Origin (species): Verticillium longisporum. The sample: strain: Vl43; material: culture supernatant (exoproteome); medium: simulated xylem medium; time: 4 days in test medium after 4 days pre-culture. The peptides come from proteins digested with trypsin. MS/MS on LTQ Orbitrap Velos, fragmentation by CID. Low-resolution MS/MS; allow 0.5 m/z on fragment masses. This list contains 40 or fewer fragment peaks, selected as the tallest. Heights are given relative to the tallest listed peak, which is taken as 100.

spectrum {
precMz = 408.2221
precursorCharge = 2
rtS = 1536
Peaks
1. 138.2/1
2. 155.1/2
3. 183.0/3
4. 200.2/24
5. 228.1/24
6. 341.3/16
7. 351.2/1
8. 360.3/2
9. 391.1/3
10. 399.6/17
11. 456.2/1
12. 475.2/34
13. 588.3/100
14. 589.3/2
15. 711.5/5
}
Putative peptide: NLLDNAR - high
PTMs: none | Formula: C33H58N12O12 | Precursor error: -0.1 ppm | Intensity explained: 86% | Residues whose order the peaks leave open: N1-L2, N5-R7
Labelled peaks:
588.3  y5
475.2  y4
200.2  a2
228.1  b2
341.3  b3
360.3  y3
589.3  y5 isotope
456.2  b4